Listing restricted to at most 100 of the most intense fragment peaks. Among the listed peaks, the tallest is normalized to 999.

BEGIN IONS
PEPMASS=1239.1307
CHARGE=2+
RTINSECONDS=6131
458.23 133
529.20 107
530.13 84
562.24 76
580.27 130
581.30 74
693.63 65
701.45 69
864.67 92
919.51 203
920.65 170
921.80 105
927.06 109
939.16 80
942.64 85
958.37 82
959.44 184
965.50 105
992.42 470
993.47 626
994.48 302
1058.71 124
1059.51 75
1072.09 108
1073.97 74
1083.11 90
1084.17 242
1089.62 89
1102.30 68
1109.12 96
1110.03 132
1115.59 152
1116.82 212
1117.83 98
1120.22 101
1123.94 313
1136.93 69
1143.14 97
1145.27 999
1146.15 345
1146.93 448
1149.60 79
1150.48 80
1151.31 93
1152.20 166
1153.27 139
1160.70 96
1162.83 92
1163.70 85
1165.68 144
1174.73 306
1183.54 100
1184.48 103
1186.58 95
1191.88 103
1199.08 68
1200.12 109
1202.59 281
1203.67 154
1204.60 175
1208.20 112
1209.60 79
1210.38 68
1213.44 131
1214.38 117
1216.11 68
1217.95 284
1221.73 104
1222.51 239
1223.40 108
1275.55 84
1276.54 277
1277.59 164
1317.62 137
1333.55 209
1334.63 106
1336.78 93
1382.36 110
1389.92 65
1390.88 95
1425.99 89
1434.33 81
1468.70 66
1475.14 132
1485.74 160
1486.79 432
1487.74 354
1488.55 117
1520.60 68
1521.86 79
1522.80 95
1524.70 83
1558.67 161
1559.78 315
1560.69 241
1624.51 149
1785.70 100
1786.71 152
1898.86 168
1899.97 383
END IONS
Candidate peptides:
  [+229.1629]-LDENYQPWGPEPELPLHTL | very high, 99%
Monoisotopic mass: 2476.2477 Da; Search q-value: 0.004; Taxon: Homo sapiens; Neutral mass: 2476.247 Da; Cleavage: one end was not made by the enzyme; Residues whose order the peaks leave open: L1-D2, E3-N4, Y5-Q6, P10-E11, P12-E13, P15-L19
Ions assigned:
  458.23 b2
  562.24 y5-H2O
  580.27 y5
  693.63 y6
  701.45 b4
  919.51 y8
  992.42 b6
  1089.62 b7
  1145.27 y10
  1146.15 y10 isotope
  1202.59 y11
  1203.67 y11 isotope
  1275.55 b8
  1468.70 y13-NH3
  1485.74 y13
  1558.67 b11

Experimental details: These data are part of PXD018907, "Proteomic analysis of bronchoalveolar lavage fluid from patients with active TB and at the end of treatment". Source species: Homo sapiens. Digest: trypsin. Acquisition: CID on Orbitrap Fusion Lumos. Fragment m/z values are accurate only to about 0.5.